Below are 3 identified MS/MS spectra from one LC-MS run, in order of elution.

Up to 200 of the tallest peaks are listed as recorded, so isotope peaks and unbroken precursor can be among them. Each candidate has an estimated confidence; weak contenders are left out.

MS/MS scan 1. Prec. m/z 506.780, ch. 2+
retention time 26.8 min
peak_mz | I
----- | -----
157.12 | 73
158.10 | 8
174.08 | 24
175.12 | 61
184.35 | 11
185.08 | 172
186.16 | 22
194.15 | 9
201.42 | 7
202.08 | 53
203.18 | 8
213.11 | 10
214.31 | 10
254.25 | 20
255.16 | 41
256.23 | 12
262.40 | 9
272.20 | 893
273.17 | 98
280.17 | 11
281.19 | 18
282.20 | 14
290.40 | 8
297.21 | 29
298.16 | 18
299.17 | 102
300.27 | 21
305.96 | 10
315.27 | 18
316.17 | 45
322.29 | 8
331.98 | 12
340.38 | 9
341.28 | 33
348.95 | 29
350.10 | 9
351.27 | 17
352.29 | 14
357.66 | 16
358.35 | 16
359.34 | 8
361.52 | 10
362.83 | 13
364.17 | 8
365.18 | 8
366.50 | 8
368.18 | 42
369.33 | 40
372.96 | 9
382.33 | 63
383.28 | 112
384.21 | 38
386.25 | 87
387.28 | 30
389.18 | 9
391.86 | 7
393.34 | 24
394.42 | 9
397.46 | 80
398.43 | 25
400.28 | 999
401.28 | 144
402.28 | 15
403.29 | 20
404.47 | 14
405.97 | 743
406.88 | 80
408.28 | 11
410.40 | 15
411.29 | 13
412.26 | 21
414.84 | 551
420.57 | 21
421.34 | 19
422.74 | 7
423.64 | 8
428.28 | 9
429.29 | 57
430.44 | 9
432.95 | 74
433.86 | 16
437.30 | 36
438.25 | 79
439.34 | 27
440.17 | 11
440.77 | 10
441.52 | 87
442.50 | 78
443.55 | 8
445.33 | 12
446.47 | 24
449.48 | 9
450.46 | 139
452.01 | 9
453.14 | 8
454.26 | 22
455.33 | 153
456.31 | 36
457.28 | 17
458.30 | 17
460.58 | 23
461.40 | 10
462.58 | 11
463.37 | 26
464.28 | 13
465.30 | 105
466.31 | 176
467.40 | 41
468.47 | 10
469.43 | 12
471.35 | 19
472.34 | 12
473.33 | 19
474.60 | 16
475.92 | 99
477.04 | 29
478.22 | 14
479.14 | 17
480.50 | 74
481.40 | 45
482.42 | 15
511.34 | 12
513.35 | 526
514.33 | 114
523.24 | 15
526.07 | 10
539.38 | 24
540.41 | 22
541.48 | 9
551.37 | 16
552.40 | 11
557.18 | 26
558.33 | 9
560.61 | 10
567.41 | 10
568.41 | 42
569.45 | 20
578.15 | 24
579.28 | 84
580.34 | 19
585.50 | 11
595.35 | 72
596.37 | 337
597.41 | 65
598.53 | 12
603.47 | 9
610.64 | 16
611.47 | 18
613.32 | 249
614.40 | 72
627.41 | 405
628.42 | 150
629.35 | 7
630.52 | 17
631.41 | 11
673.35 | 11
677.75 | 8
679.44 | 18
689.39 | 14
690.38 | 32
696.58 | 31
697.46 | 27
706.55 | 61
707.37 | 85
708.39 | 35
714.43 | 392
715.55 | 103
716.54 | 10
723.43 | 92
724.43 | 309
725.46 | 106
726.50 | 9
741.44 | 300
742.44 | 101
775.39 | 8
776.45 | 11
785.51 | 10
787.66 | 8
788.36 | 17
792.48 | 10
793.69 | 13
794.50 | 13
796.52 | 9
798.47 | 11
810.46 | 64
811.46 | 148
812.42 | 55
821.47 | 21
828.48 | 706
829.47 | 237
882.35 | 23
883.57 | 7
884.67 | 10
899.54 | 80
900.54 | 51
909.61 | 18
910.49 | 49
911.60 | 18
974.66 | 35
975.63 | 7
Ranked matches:
* LANSNIQPR | 99%
Formula: C42H73N15O14; Backbone bonds with an ion: 8 of 8; Species: Mesomycoplasma hyopneumoniae; Precursor neutral mass: 1011.545 Da
Fragment assignments:
175.12 y1
185.08 b2
255.16 y2-NH3
272.20 y2
299.17 b3
368.18 b4-H2O
382.33 y3-H2O
383.28 y3-NH3
384.21 y3-NH3 M+1
386.25 b4
387.28 b4 M+1
400.28 y3
401.28 y3 M+1
414.84 y7²⁺
450.46 y8²⁺
513.35 y4
514.33 y4 M+1
595.35 b6-H2O
596.37 b6-NH3
597.41 b6-NH3 M+1
613.32 b6
614.40 b6 M+1
627.41 y5
628.42 y5 M+1
714.43 y6
715.55 y6 M+1
723.43 b7-H2O
724.43 b7-NH3
725.46 b7-NH3 M+1
741.44 b7
742.44 b7 M+1
811.46 y7-NH3
812.42 y7-NH3 M+1
821.47 b8-NH3
828.48 y7
829.47 y7 M+1
899.54 y8
900.54 y8 M+1

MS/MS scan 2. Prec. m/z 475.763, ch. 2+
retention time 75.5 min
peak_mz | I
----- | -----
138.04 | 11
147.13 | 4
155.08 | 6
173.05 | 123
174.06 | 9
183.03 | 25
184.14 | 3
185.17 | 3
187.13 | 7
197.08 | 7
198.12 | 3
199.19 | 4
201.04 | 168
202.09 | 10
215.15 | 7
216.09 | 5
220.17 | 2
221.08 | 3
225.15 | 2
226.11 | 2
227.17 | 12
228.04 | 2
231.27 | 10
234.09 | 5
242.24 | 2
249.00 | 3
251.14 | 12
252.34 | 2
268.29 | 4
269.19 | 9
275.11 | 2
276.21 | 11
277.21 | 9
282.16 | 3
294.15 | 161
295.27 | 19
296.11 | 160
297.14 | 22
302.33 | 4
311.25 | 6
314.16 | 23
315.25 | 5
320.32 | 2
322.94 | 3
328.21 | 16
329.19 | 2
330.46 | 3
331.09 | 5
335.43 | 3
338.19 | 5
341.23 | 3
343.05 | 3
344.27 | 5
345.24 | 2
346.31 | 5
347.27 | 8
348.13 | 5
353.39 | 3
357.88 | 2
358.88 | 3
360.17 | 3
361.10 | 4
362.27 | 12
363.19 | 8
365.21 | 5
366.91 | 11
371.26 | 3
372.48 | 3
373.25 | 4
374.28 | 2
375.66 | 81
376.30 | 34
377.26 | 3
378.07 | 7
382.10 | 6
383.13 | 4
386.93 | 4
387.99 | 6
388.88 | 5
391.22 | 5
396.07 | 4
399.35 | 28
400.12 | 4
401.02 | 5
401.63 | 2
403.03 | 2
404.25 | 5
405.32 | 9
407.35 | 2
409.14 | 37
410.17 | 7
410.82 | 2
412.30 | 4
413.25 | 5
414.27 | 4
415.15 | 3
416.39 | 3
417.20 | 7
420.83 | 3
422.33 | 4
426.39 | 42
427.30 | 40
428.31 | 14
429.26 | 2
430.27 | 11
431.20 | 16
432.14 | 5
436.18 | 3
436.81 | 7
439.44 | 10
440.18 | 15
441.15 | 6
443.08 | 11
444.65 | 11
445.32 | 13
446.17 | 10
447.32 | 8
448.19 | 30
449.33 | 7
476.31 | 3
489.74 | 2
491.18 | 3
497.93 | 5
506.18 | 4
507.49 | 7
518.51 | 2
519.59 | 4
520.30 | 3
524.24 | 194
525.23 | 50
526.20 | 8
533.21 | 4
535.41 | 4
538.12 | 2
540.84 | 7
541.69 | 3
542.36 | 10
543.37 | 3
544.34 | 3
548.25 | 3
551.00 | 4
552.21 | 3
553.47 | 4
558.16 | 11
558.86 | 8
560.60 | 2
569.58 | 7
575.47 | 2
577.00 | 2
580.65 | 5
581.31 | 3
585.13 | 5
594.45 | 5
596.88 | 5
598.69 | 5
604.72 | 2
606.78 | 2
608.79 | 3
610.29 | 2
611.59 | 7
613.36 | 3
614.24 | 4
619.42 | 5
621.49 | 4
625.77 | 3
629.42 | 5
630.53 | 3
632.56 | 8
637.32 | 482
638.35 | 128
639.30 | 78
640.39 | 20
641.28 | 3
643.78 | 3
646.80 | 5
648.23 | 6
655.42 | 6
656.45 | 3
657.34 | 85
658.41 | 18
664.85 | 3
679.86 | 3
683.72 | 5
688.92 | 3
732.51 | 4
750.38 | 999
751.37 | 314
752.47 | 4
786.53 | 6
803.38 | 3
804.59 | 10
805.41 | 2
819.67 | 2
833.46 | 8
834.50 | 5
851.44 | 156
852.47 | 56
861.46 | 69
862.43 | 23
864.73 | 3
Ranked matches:
* VTILDDFK | 99%
Formula: C44H71N9O14; Backbone bonds with an ion: 6 of 7; Species: Mesomycoplasma hyopneumoniae; Precursor neutral mass: 949.511 Da
Fragment assignments:
173.05 a2
183.03 b2-H2O
201.04 b2
294.15 y2
296.11 b3-H2O
314.16 b3
375.66 y6²⁺
399.35 a4
409.14 y3
410.17 y3 M+1
426.39 y7²⁺
427.30 b4
428.31 b4 M+1
524.24 y4
525.23 y4 M+1
637.32 y5
638.35 y5 M+1
657.34 b6
658.41 b6 M+1
750.38 y6
751.37 y6 M+1
851.44 y7
852.47 y7 M+1

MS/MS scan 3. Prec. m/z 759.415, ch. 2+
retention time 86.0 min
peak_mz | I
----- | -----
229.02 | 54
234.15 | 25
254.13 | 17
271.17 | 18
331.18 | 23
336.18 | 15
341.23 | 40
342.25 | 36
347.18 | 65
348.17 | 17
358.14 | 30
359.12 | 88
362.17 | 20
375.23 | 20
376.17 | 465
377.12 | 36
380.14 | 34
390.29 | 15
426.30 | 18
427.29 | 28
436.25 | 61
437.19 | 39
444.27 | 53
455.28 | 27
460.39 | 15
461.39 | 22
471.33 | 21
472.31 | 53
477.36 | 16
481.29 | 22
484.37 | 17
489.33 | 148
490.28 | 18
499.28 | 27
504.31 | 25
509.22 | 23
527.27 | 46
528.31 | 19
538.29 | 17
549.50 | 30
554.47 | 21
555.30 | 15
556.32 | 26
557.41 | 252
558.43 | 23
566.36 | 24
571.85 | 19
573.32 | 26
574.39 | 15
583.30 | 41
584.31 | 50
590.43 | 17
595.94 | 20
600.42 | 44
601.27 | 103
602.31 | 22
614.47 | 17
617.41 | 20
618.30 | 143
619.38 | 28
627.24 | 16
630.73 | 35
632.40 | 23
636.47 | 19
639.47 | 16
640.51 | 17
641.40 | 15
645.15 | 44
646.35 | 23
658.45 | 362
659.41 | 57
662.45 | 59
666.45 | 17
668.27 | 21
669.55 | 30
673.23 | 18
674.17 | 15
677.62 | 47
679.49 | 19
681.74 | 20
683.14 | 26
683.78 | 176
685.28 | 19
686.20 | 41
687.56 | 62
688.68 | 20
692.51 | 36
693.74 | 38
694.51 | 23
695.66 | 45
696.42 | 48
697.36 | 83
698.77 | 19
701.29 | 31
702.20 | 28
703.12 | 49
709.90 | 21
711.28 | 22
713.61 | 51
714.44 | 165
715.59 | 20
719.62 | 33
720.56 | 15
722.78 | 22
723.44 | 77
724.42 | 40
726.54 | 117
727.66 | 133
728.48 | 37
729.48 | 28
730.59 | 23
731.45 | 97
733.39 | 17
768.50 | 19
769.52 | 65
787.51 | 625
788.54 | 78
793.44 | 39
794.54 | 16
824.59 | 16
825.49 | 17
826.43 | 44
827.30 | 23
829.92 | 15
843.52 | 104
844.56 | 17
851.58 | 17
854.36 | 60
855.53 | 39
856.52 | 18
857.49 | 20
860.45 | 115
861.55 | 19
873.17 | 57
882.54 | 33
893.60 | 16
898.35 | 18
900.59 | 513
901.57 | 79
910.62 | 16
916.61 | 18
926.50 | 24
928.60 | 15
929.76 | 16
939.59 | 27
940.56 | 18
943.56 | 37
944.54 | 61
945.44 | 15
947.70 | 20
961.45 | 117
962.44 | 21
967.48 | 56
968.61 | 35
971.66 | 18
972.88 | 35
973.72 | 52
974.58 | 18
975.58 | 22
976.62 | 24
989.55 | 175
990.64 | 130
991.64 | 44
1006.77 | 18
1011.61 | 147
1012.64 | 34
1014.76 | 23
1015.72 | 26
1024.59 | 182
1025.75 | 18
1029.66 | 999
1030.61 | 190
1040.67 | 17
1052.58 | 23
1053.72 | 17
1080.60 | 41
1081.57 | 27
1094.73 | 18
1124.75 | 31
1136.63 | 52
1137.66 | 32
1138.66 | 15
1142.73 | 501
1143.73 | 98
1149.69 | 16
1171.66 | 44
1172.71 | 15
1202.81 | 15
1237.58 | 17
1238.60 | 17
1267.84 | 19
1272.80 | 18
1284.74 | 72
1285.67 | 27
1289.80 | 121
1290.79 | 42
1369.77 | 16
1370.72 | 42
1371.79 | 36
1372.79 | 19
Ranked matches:
* NNFIEIETPILSK | 99%
Formula: C69H112N16O22; Backbone bonds with an ion: 9 of 12; Species: Mesomycoplasma hyopneumoniae; Precursor neutral mass: 1516.815 Da
Fragment assignments:
234.15 y2
347.18 y3
358.14 b3-H2O
359.12 b3-NH3
376.17 b3
377.12 b3 M+1
461.39 a4
471.33 b4-H2O
472.31 b4-NH3
489.33 b4
490.28 b4 M+1
557.41 y5
558.43 y5 M+1
600.42 b5-H2O
601.27 b5-NH3
602.31 b5-NH3 M+1
618.30 b5
619.38 b5 M+1
658.45 y6
659.41 y6 M+1
714.44 b6-NH3
715.59 b6-NH3 M+1
731.45 b6
769.52 y7-H2O
787.51 y7
788.54 y7 M+1
843.52 b7-NH3
844.56 b7-NH3 M+1
860.45 b7
861.55 b7 M+1
882.54 y8-H2O
900.59 y8
901.57 y8 M+1
943.56 b8-H2O
944.54 b8-NH3
945.44 b8-NH3 M+1
961.45 b8
962.44 b8 M+1
1011.61 y9-H2O
1029.66 y9
1030.61 y9 M+1
1142.73 y10
1143.73 y10 M+1
1171.66 b10
1172.71 b10 M+1
1284.74 b11
1285.67 b11 M+1
1289.80 y11
1290.79 y11 M+1

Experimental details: The study covers Mesomycoplasma hyopneumoniae 232 and Mycoplasma feriruminatoris. Whole-proteome label-free shotgun comparison of a slow-growing mycoplasma (M. hyopneumoniae) and a fast-growing one (M. feriruminatoris) to study proteome features linked to growth rate. Cells of each species were grown in their own medium, lysed with urea or SDS buffer, with two biological replicates per condition and species. Conditions of this sample: strain: 232; material: cells; medium: Hayflick medium without glucose with 0.5% sodium pyruvate; time: 48 h growth. Proteolysis was carried out with trypsin. The spectra come from LTQ Orbitrap Velos, and fragmentation was by CID. Low-resolution MS/MS; allow 0.5 m/z on fragment masses.